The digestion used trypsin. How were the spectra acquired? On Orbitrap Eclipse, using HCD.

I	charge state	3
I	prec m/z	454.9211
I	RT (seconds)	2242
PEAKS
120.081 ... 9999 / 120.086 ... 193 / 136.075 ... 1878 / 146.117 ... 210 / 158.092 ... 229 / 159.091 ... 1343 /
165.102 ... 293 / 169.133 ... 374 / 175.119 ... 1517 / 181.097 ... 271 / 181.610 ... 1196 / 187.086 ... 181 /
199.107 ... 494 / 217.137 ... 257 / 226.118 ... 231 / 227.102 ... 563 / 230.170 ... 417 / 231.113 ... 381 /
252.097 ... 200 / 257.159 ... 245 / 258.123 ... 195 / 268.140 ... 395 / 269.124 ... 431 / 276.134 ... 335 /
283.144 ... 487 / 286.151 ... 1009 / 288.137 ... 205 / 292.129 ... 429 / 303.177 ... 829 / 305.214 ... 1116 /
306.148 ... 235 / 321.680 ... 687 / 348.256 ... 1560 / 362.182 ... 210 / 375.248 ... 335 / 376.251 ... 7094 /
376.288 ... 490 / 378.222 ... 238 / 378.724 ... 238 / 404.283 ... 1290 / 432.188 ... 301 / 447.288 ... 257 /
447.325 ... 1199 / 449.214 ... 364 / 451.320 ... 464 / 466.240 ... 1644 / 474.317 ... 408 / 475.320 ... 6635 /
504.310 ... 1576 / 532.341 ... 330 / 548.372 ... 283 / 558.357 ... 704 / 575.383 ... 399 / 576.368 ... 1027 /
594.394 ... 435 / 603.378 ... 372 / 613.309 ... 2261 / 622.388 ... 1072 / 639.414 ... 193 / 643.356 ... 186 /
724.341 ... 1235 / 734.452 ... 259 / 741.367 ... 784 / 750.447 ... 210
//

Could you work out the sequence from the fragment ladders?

Converting the precursor at m/z 454.9211 (3+) to neutral mass gives 1361.741 Da.

The y-ion series, read from the C-terminus, with a start of 19.018 (water plus a proton):
y1 175.119: +156.101 = R
y2 303.177: +128.058 = Q
y3 466.240: +163.063 = Y
y4 613.309: +147.069 = F
y5 741.367: +128.058 = Q
Last y ion to MH+: 621.38 = unidentified residues

b ions, from the N-terminus, starting at a proton (1.007):
b1 376.251: +375.244 = A with the terminal +304.21
b2 475.320: +99.069 = V
b3 622.388: +147.068 = F
b4 750.447: +128.059 = Q

Answer: the peptide is (+304.21)-AVFQFYQR, with calculated mass 1361.742 Da.

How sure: confident
Ion assignments:
ion	m/z
immonium F	120.081
immonium Y	136.075
y1-NH3	158.092
y1	175.119
FQ internal	276.134
y2-NH3	286.151
YQ internal	292.129
y2	303.177
tag ion	305.214
a1	348.256
b1	376.251
a2	447.325
y3-NH3	449.214
y3	466.240
b2	475.320
a3	594.394
y4	613.309
b3	622.388
y5-NH3	724.341
y5	741.367
b4	750.447